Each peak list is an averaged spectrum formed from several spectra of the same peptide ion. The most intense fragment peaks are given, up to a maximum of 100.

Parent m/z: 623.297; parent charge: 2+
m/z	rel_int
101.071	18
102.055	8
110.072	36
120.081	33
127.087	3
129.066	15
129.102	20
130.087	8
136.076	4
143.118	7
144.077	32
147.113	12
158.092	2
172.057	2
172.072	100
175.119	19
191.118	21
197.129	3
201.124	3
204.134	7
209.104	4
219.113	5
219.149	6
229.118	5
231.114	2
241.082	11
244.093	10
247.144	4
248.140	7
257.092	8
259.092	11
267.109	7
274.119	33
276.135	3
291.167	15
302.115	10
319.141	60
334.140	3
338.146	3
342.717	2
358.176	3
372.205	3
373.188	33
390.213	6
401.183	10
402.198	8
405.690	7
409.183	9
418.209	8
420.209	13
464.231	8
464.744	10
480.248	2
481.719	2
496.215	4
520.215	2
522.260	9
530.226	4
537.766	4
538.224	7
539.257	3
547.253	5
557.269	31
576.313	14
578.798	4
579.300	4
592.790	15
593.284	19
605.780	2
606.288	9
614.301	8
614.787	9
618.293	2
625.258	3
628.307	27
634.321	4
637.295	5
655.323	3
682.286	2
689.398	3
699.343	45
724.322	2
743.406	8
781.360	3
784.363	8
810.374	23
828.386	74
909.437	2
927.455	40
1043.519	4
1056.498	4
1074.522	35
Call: [Carbamyl]-QFVEAAHESGK
Match confidence: 99%
Other candidates: none found
Modified residues: carbamylation on the N-terminus | Elemental formula: C53H80N16O19 | Matched intensity: 68% | Bond coverage: 10 of 10 | Protein: Uncharacterized oxidoreductase YgjR (ygjR, P42599) | Protein positions: 15-25 | Organism: Escherichia coli | Order not fixed by the main ion series: none
Annotation: immonium Q (101.07), immonium E (102.06), immonium H (110.07), immonium F (120.08), y(1)-H2O (129.10), y(1)-NH3 (130.09), a(1) (144.08), y(1) (147.11), b(1) (172.07), internal VE-CO (201.12), y(2) (204.13), internal AH (209.10), internal FV-CO (219.15), internal VE (229.12), internal FV (247.14), internal HE (267.11), y(3) (291.17), b(2)-NH3 (302.12), b(2) (319.14), internal AHE (338.15), a(3) (390.21), b(3)-NH3 (401.18), y(4)-H2O (402.20), y(8)-H2O^2 (405.69), internal EAAH (409.18), b(3) (418.21), y(4) (420.21), y(9)^2 (464.23), b(4)-NH3 (530.23), y(10)^2 (537.77), y(5)-H2O (539.26), b(4) (547.25), y(5) (557.27), precursor-NH3^2 (614.79), b(5) (618.29), y(6) (628.31), y(7) (699.34), y(8)-H2O (810.37), y(8) (828.39), y(9)-H2O (909.44), y(9) (927.46), y(10) (1074.52)

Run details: Sample source (organism): Escherichia coli. Method used for fragmentation: HCD.